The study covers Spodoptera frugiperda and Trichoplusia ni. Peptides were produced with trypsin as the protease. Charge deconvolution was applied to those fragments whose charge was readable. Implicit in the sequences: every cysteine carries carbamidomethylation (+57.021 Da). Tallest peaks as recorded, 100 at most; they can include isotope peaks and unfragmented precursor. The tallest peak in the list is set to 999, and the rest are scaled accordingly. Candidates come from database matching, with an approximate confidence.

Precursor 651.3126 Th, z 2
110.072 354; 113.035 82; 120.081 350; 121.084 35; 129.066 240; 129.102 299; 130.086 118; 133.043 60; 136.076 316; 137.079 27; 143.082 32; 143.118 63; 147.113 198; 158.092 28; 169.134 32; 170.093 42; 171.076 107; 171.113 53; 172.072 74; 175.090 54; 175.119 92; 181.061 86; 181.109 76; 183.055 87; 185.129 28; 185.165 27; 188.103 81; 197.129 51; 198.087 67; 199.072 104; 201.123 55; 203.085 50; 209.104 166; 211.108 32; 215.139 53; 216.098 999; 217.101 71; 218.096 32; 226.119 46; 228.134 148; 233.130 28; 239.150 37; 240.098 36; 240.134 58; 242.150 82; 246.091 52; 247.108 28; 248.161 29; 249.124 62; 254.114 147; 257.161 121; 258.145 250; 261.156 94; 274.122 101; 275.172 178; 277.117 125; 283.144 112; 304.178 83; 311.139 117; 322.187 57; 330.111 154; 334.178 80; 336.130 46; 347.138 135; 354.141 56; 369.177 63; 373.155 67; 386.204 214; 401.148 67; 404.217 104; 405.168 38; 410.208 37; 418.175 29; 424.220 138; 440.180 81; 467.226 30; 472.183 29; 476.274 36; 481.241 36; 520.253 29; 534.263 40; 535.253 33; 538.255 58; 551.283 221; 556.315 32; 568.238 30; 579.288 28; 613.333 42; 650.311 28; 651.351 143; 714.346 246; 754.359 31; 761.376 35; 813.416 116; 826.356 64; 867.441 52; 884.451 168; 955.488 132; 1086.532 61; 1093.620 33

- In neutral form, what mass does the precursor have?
  1300.611 Da, i.e. (m/z − 1.00728) × 2.

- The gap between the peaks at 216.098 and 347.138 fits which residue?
  Gap: 131.040 | Match: methionine (M) | Residue mass: 131.040

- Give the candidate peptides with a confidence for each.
  TNMAAVYFEQK [very high]

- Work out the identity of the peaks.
  216.098  b2+
120.081  F immonium
136.076  Y immonium
129.102  y1-H2O+
258.145  y2-NH3+
714.346  y5+
551.283  y4+
386.204  y3-H2O+
147.113  y1+
275.172  y2+
884.451  y7+
330.111  b3-NH3+
347.138  b3+
955.488  y8+
277.117  internal-FE
257.161  y2-H2O+
130.086  y1-NH3+
311.139  internal-YF
813.416  y6+
283.144  internal-YF-CO
404.217  y3+
199.072  b2-NH3+
274.122  internal-MAA
242.150  internal-AAV
188.103  a2+
440.180  internal-YFE
334.178  internal-AVY
217.101  b2+ iso1
401.148  b4-NH3+
198.087  b2-H2O+
143.118  internal-AV-CO
249.124  internal-FE-CO
1086.532  y9+
175.090  internal-MA-CO
171.113  internal-AV
246.091  internal-NM
203.085  internal-MA
410.208  internal-VYF
121.084  F immonium iso1
535.253  y9-NH3++
218.096  internal-NM-CO
143.082  internal-AA
568.238  internal-YFEQ
418.175  b4+
472.183  b5-NH3+
137.079  Y immonium iso1

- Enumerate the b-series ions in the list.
  b2, b3 and b4.

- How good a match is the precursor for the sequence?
  Error in ppm: -1.2 (calculated m/z 651.3134).